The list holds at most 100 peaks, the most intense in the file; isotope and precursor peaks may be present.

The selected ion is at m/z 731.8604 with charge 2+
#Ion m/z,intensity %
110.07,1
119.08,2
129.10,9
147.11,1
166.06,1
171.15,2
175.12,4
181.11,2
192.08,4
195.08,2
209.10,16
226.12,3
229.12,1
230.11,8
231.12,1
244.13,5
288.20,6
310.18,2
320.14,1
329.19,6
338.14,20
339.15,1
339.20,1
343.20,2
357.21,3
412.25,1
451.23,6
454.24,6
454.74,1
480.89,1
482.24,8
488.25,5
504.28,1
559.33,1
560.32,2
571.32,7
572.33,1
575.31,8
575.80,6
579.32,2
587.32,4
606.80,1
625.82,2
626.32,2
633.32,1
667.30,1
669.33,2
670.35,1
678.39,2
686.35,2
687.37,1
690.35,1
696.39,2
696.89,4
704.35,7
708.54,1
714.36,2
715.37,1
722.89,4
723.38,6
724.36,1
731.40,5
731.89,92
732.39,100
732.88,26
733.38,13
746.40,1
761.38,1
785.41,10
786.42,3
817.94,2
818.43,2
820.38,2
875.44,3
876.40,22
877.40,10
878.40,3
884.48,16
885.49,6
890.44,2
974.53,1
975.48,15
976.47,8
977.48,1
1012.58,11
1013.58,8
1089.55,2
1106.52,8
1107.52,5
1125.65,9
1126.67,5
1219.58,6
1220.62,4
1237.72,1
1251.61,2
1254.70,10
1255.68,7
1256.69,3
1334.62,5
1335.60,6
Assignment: KDLMVGDEASELR
P(correct): 99%
Formula: C60H103N17O23S
Mass error: -4.8 ppm
Share of listed intensity explained: 21%
Species: Homo sapiens
Precursor neutral mass: 1461.706 Da
Order not fixed by the main ion series: G6-D7, S10-E11
Ions assigned: [(175.12, "y1+"), (288.20, "y2+"), (504.28, "y4+"), (575.31, "y5+"), (704.35, "y6+"), (876.40, "y8+"), (975.48, "y9+"), (1106.52, "y10+"), (1219.58, "y11+"), (1334.62, "y12+"), (244.13, "b2+"), (357.21, "b3+"), (488.25, "b4+"), (587.32, "b5+"), (686.35, "y6-H2O+"), (226.12, "b2-H2O+"), (339.20, "b3-H2O+"), (559.33, "a5+"), (877.40, "y8+ isotope"), (878.40, "y8+ 2nd isotope"), (976.47, "y9+ isotope"), (977.48, "y9+ 2nd isotope"), (1107.52, "y10+ isotope")]

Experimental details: The sample under study is from Homo sapiens. Fragmentation type: HCD.